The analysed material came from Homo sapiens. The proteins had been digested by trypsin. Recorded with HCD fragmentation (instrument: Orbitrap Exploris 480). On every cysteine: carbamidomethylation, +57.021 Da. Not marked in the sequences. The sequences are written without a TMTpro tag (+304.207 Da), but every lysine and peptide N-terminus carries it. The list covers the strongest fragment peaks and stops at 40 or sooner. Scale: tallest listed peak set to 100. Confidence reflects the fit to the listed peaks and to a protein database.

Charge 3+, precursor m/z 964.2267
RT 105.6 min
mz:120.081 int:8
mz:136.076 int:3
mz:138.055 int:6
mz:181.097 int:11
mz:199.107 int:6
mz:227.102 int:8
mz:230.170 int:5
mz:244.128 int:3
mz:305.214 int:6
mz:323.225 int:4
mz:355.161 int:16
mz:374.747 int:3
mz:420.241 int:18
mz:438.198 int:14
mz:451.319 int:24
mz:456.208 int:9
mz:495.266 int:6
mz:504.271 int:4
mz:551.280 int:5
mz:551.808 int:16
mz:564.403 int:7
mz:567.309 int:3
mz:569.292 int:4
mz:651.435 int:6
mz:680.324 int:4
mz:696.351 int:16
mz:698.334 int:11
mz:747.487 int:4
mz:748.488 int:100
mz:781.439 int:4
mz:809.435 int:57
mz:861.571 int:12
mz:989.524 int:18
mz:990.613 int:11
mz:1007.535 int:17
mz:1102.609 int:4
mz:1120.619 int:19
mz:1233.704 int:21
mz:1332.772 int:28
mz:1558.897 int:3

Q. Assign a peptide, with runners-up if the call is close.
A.
#1 DFELPTIIVPEQTIEIPSIK, very strong

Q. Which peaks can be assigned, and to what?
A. 451.319 = y1, 564.403 = y2, 651.435 = y3, 748.488 = y4, 374.747 = y4 2+, 861.571 = y5, 990.613 = y6, 420.241 = b1, 567.309 = b2, 696.351 = b3, 809.435 = b4, 1007.535 = b6, 1120.619 = b7, 1233.704 = b8, 1332.772 = b9, 989.524 = b6-H2O, 1102.609 = b7-H2O, 781.439 = a4, 181.097 = int. PT-H2O, 199.107 = int. PT, 227.102 = int. PE, 355.161 = int. PEQ, 456.208 = int. PEQT, 569.292 = int. PEQTI, 698.334 = int. PEQTIE, 120.081 = imm F, 305.214 = tag ion